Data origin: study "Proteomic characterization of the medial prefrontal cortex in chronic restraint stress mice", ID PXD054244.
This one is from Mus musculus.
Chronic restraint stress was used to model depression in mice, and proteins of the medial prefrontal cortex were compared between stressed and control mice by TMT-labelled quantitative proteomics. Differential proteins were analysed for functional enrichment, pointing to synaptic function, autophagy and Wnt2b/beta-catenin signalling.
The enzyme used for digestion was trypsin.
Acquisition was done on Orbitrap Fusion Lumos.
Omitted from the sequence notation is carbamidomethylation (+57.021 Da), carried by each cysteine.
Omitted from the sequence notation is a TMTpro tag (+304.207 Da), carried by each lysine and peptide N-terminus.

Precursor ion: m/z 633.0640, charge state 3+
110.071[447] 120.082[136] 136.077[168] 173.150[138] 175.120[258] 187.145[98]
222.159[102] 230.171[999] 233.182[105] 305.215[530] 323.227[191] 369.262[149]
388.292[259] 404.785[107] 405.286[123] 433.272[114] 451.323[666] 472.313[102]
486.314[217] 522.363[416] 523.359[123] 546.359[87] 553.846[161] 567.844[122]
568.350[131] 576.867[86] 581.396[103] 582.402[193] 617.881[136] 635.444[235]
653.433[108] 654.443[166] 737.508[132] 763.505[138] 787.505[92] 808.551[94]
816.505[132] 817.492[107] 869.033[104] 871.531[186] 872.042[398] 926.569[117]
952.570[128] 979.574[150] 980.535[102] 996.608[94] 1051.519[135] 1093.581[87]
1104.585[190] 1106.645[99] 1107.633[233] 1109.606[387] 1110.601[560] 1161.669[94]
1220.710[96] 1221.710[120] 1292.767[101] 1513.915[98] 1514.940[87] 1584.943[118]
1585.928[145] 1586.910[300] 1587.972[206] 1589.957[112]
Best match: KAYYQLAK
Estimated confidence: 99%
Mods: only the fixed ones
Chemical formula: C71[13C]21H148N14[15N]6O21
Theoretical neutral mass: 1896.1655 Da
Bond coverage: 7 of 7
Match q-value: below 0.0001
Taxon: Mus musculus
Neutral mass: 1896.170 Da
Residues the ladder does not order: none
Annotated peaks: immonium Y = 136.077, intact tag = 305.215, b1 2+ = 369.262, b2 2+ = 404.785, y1 = 451.323, b3 2+ = 486.314, y2 = 522.363, b4 2+ = 567.844, b4 2+ isotope = 568.350, y3 = 635.444, b1 = 737.508, y4 = 763.505, b2 = 808.551, y5 = 926.569